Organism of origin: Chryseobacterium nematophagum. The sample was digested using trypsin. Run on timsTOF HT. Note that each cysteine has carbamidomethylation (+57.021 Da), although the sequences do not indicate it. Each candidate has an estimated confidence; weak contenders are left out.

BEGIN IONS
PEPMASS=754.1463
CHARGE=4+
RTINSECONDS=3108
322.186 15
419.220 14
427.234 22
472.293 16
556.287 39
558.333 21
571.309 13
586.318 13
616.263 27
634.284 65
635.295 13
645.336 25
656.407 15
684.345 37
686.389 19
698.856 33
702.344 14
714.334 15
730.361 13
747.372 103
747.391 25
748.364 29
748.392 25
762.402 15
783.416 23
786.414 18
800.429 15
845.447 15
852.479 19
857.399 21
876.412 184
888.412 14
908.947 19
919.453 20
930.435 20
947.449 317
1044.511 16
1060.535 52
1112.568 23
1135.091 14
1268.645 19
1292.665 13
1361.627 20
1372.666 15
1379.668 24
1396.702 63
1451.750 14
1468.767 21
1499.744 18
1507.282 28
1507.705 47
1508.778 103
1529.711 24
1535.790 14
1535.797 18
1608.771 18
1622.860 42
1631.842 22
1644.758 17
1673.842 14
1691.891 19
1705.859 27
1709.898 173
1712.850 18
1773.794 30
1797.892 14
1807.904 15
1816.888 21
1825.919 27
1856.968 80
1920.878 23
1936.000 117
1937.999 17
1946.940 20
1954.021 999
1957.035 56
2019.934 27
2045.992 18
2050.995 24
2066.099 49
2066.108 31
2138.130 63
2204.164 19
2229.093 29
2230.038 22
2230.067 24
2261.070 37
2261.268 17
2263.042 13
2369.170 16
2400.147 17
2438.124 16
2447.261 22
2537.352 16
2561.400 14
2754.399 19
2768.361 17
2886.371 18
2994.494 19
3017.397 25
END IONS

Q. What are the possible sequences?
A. KEDFNLEALPFSLLQNKNEVQHGNTK, probability 0.99

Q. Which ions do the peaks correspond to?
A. y4 at 419.220 | y5 at 556.287 | PFSLL internal at 558.333 | b5 at 634.284 | y6 at 684.345 | PFSLLQ internal at 686.389 | y12^2+ at 698.856 | b6 at 747.372 | y7 at 783.416 | b14-H2O^2+ at 800.429 | b7 at 876.412 | a8 at 919.453 | b8-NH3 at 930.435 | b8 at 947.449 | b9 at 1060.535 | y11 at 1268.645 | y12-NH3 at 1379.668 | y12 at 1396.702 | precursor^2+ at 1507.282 | y14 at 1622.860 | y15-H2O at 1691.891 | y15 at 1709.898 | y16 at 1856.968 | y17-H2O at 1936.000 | y17 at 1954.021 | y19 at 2138.130

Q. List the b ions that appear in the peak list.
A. b5, b6, b7, b8 and b9.